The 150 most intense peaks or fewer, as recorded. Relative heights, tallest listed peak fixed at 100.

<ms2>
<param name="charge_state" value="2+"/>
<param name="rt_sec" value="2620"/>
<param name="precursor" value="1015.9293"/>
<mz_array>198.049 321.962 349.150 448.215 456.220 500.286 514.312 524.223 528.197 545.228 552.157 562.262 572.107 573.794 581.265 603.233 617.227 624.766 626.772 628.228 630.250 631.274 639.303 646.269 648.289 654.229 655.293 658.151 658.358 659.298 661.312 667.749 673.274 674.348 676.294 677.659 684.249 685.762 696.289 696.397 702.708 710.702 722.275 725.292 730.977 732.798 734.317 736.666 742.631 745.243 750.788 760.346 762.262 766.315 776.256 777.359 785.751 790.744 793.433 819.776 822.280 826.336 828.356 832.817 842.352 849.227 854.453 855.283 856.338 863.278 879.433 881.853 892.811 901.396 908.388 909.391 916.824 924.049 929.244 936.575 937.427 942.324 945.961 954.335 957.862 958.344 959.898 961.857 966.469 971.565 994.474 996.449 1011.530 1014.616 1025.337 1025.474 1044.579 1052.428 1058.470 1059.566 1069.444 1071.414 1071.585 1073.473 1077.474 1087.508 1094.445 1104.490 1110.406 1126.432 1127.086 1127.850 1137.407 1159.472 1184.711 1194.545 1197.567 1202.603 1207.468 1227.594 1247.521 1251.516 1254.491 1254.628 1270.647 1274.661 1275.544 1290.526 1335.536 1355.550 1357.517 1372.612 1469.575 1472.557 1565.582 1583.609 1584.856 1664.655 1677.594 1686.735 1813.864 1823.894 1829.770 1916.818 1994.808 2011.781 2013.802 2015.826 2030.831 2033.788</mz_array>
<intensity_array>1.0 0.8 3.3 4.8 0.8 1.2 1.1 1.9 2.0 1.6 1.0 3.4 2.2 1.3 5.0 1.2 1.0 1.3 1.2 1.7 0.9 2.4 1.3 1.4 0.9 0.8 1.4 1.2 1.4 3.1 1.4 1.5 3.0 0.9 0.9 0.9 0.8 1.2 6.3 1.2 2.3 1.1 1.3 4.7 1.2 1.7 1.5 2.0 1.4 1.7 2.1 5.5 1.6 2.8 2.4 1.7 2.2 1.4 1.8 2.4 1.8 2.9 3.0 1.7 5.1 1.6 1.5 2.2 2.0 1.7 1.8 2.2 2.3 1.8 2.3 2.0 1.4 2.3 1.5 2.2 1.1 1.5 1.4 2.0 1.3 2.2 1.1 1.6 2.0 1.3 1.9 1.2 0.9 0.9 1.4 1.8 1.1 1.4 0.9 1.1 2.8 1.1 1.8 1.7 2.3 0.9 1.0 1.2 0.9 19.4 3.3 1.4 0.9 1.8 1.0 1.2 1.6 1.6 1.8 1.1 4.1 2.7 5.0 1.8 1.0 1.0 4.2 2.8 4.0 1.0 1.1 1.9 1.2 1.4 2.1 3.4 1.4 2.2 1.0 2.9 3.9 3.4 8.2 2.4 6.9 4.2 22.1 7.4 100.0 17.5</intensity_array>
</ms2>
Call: NSFVNNTQGDEEN(deam)GFSDR
Probability correct: 0.90
Intensity explained: 39%
Backbone bonds with an ion: 11 of 17
Annotation: 349.150 (b3), 448.215 (b4), 545.228 (b5-NH3), 562.262 (b5), 581.265 (y5), 676.294 (b6), 696.289 (y6), 777.359 (b7), 1077.474 (b10), 1126.432 (y10), 1254.491 (y11), 1335.536 (b12), 1355.550 (y12), 1469.575 (y13), 1565.582 (y14-H2O), 1583.609 (y14), 1664.655 (y15-H2O), 1829.770 (y16), 1916.818 (y17), 2030.831 (precursor)

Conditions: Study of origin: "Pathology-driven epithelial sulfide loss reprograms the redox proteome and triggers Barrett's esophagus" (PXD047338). The sample is from Homo sapiens. Experimental condition: material: esophageal biopsy. The protease used was trypsin. Data acquired on timsTOF Pro 2.